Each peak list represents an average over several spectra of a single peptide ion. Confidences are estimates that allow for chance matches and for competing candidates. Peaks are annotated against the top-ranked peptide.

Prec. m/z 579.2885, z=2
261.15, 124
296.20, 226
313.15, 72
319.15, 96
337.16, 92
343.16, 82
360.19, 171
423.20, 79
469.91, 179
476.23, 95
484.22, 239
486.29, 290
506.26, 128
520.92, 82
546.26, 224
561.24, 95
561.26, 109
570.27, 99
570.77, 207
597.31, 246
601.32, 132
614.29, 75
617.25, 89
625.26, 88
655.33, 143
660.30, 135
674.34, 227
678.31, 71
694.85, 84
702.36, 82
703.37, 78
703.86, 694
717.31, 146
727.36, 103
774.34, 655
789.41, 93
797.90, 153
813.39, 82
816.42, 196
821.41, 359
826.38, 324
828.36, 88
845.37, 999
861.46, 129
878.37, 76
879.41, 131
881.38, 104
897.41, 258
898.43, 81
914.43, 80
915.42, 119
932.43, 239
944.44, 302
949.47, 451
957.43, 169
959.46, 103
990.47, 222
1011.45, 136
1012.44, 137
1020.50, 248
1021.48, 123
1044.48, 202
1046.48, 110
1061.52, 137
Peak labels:
y2 +NK 261.15
y5 +NDA 561.26
y6 +L 674.34
y7 +F 821.41
y8 +Q 949.47
y9 +A 1020.50
b3 +HAQ 337.16
b4 +F 484.22
b5 +L 597.31
b7 +ND 826.38
b8 +A 897.41
b9 +N 1011.45
y8-NH3 932.43
b3-H2O 319.15
b8-H2O 879.41
parent-H2O(2+) 570.27
parent-NH3(2+) 570.77
internal-LND 343.16
b8 iso1 898.43
b9 iso1 1012.44
First choice: HAQFLNDANK
Estimated confidence: high, 99%
Molecular formula: C50H76N16O16
Theoretical neutral mass: 1156.5625 Da
Residues whose order the peaks leave open: N6-D7

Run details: The sample comes from Zea mays. Fragmentation technique: CID.